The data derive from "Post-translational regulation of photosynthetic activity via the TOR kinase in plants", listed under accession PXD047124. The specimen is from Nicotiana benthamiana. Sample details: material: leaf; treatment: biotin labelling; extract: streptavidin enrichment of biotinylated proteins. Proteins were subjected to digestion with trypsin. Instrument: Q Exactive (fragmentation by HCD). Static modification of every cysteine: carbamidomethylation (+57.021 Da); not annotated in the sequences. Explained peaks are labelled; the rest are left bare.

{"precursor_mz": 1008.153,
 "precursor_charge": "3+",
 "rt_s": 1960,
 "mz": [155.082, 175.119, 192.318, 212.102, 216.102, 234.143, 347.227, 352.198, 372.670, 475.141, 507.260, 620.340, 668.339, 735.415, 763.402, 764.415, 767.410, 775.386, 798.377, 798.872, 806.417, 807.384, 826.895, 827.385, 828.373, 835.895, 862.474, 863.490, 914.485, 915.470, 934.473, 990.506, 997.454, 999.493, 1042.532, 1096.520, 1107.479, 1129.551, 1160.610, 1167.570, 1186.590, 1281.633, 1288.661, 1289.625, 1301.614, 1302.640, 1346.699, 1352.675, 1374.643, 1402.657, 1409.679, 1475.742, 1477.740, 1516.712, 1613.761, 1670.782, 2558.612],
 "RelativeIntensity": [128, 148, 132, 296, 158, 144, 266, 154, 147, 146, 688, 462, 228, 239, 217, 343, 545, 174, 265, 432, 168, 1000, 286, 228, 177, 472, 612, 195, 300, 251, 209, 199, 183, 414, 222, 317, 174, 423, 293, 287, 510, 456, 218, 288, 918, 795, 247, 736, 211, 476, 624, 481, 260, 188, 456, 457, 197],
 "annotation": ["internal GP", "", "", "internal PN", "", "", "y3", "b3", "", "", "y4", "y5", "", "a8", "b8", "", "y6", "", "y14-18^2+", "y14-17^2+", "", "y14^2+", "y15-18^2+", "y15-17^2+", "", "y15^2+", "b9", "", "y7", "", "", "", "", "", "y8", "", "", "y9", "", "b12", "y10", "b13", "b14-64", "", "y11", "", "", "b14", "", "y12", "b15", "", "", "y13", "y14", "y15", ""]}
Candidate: LTHTGPGVVSM[Oxidation]ANAGPNTN[Deamidated]GSQFFICTVK
Assignment confidence: 98%
Elemental formula: C130H204N36O43S2
Monoisotopic mass: 3021.4324 Da
Intensity explained: 65%
Bond coverage: 18 of 28
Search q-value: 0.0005
Precursor neutral mass: 3021.437 Da
Residues the ladder does not order: L1-H3, T4-V8, S10-A12, T27-K29